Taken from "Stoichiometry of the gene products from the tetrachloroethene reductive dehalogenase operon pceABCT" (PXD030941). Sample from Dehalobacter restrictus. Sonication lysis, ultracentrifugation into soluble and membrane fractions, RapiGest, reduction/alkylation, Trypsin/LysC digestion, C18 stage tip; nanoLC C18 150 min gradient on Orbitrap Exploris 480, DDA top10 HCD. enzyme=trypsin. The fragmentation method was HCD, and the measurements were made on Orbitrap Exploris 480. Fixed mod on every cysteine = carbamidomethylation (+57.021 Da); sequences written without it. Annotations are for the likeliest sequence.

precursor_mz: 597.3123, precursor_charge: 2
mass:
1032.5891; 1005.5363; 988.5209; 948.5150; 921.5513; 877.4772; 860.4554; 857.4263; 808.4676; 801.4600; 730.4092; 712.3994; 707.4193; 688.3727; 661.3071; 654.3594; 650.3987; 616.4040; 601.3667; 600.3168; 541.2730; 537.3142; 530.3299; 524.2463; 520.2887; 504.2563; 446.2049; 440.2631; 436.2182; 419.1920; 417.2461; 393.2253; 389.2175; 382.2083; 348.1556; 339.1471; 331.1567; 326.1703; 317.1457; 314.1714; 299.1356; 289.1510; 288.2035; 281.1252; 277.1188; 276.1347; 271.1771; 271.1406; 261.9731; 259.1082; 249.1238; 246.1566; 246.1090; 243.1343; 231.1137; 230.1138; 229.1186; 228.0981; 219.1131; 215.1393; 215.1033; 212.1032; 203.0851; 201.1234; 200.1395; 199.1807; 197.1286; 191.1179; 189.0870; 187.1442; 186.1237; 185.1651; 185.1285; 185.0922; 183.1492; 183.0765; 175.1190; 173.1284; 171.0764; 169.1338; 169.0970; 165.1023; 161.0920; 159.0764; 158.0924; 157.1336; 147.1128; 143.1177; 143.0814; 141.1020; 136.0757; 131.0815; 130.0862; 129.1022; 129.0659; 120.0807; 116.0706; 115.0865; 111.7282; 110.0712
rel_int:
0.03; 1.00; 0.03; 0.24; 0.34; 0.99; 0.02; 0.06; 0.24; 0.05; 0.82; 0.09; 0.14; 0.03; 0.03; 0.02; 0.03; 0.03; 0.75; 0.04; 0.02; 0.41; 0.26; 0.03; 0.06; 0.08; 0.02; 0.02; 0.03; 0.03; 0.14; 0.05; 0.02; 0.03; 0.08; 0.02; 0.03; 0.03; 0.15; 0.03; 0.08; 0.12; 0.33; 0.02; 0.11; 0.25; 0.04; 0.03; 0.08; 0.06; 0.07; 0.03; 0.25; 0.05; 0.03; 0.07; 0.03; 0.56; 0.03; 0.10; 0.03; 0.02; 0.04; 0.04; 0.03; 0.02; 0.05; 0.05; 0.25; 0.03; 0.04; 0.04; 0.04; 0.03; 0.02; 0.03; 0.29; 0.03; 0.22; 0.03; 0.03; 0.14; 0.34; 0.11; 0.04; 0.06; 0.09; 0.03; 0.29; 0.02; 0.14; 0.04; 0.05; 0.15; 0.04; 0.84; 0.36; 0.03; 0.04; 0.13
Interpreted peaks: imm. F at 120.0807; internal GA at 129.0659; internal TG-CO at 131.0815; internal AL-CO at 157.1336; y1-NH3 at 158.0924; internal TG at 159.0764; a2 at 161.0920; b2-H2O at 171.0764; y1 at 175.1190; internal AL at 185.1285; b2 at 189.0870; internal AF-CO at 191.1179; internal TGA-H2O at 212.1032; internal LE-CO at 215.1393; internal AF at 219.1131; b3-H2O at 228.0981; internal TGA at 230.1138; internal LE at 243.1343; b3 at 246.1090; internal FE-CO at 249.1238; internal FE-H2O at 259.1082; y2-NH3 at 271.1771; internal GAF at 276.1347; internal FE at 277.1188; y2 at 288.2035; a4 at 289.1510; b4-H2O at 299.1356; internal EAL at 314.1714; b4 at 317.1457; internal AFE at 348.1556; y3 at 417.2461; internal AFEA at 419.1920; b5-H2O at 446.2049; y4 at 530.3299; y5 at 601.3667; y6-H2O at 712.3994; y6 at 730.4092; y7-NH3 at 860.4554; y7 at 877.4772; y8 at 948.5150; y9 at 1005.5363
Peptide: STGAFEALELR, 0.99
Elemental formula: C52H84N14O18
Precursor mass error: +1.0 ppm
Bonds covered: 9 of 10
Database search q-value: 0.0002
Protein match: Enolase (eno, A0A857DMN4)
Protein positions: 42-52
Taxon: Dehalobacter restrictus
Precursor neutral mass: 1192.610 Da
Order taken from the database: S1-T2